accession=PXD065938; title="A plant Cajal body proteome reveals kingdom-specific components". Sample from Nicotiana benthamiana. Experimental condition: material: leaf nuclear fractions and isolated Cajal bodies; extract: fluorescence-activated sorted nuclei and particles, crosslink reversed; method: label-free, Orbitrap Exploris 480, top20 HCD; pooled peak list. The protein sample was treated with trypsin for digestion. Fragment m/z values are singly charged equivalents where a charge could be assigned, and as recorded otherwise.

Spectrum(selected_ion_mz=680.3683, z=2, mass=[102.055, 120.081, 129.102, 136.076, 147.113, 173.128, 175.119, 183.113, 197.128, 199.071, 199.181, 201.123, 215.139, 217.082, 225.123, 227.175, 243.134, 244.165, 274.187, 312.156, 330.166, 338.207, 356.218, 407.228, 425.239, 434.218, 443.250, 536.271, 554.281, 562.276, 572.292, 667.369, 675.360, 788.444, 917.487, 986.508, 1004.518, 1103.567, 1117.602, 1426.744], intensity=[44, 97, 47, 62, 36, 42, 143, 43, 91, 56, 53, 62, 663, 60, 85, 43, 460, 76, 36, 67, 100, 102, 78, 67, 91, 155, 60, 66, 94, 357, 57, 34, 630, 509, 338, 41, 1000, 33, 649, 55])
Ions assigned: y1 +R = 175.12, y2 +V = 274.19, y3 +C(cam) = 434.22, y4 +Q = 562.28, y5 +L = 675.36, y6 +I = 788.44, y7 +E = 917.49, y8 +S = 1004.52, y9 +L = 1117.60, b2 +EI = 243.13, b3 +L = 356.22, b4 +S = 443.25, b5 +E = 572.29, y8-H2O = 986.51, b2-H2O = 225.12, b3-H2O = 338.21, b4-H2O = 425.24, b5-H2O = 554.28, b6-H2O = 667.37, a1 = 102.06, a2 = 215.14, int. LS-CO = 173.13, int. LS-H2O = 183.11, int. SE-H2O = 199.07, int. IL-CO = 199.18, int. LS = 201.12, int. SE = 217.08, int. IL = 227.18, int. LSE-H2O = 312.16, int. LSE = 330.17
Top hit: EILSEILQC(cam)VR
Reliability: very strong
PTMs: carbamidomethylation on C9
Share of listed intensity explained: 91%
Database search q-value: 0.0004
Observed mass: 1358.722 Da